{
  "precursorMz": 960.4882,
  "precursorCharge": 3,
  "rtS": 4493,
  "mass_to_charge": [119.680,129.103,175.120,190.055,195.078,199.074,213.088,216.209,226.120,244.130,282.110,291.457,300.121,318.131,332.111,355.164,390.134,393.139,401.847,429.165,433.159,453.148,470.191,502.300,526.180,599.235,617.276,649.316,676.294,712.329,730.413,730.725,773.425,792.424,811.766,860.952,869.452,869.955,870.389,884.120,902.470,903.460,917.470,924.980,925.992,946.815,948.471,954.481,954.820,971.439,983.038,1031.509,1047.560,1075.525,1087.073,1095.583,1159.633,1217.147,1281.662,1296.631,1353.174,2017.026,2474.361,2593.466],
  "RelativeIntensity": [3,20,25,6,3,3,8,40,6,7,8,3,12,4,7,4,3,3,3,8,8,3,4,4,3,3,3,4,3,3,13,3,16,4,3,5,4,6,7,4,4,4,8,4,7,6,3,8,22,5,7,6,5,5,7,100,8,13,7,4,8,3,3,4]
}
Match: (ac)-STSEDKPEIISRVVHQEGDVEIVDR
Estimated probability: 0.99
Molecular formula: C121H199N35O46; Theoretical neutral mass: 2878.4308 Da; Precursor mass error: +4.1 ppm; Matched intensity: 62%
Peaks accounted for:
m/z 175.120: y1 +R
m/z 502.300: y4 +IVD
m/z 730.413: y6 +VE
m/z 902.470: y8 +GD
m/z 1031.509: y9 +E
m/z 1296.631: y11 +HQ
m/z 869.452: y15^2
m/z 925.992: y16^2 +I
m/z 1095.583: y19^2 +PEI
m/z 1159.633: y20^2 +K
m/z 1217.147: y21^2 +D
m/z 1281.662: y22^2 +E
m/z 917.470: y24^3 +TS
m/z 318.131: b3 +(ac)-STS
m/z 792.424: b14^2
m/z 860.952: b15^2 +H
m/z 924.980: b16^2 +Q
m/z 1075.525: b19^2 +EGD
m/z 1353.174: b24^2
m/z 1087.073: y19-NH3^2
m/z 213.088: b2-H2O
m/z 300.121: b3-H2O
m/z 429.165: b4-H2O
m/z 2017.026: b18-H2O
m/z 954.481: p-H2O^3
m/z 954.820: p-NH3^3
m/z 244.130: int(DK)
m/z 332.111: int(SED)
m/z 433.159: int(TSED)
m/z 869.955: y15^2 M+1

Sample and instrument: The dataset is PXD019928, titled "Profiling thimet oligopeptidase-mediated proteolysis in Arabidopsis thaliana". Taxonomy: Arabidopsis thaliana. Conditions of this sample: strain: Col-0; material: leaf (rosette); genotype: wild type; time: 6 weeks; extract: TCA/acetone extract, SCX peptide enrichment. The protease used was trypsin. Mass spectrometer used: Q Exactive HF-X.